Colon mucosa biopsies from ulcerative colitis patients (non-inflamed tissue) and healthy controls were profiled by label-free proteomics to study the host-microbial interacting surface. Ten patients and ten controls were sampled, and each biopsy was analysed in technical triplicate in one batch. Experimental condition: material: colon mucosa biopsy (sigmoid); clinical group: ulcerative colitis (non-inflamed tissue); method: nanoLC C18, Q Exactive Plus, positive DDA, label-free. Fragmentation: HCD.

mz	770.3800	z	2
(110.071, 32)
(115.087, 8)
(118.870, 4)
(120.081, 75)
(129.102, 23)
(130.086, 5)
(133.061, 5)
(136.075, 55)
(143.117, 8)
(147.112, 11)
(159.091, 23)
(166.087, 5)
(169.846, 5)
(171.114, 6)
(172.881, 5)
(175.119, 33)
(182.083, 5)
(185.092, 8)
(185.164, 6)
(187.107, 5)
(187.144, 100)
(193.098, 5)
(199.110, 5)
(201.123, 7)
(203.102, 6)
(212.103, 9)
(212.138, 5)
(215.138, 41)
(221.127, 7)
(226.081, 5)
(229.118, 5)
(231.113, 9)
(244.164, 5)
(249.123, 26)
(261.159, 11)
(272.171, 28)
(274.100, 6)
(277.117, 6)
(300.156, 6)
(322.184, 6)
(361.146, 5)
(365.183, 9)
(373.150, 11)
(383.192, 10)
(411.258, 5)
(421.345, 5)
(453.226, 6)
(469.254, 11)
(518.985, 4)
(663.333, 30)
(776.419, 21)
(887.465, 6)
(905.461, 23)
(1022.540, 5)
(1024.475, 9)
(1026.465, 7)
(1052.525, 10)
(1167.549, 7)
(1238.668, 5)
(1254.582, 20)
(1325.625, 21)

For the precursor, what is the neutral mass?
1538.745 Da, i.e. (m/z − 1.00728) × 2.

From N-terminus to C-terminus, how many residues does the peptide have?
It contains 13 residues.

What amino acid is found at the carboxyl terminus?
Arginine (R)

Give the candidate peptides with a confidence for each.
1. TLASDFEIGHFFR, secure

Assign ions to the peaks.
{"y1": 175.119, "y2": 322.184, "y3": 469.254, "y5": 663.333, "y6": 776.419, "y7": 905.461, "y7^2": 453.226, "y8": 1052.525, "y9": 1167.549, "y10": 1254.582, "y11": 1325.625, "b2": 215.138, "a2": 187.144, "IG-CO internal": 143.117, "IG internal": 171.114, "FE-CO internal": 249.123, "ASD internal": 274.100, "FE internal": 277.117, "EIG internal": 300.156, "immonium H": 110.071, "immonium F": 120.081}

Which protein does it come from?
Nucleosome assembly protein 1-like 4 (NAP1L4, Q99733), residues 312 to 324.

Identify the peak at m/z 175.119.
The signal at m/z 175.119 is annotated y1: the last residue (R), charge 1+.

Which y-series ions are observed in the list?
y1, y2, y3, y5, y6, y7, y8, y9, y10 and y11.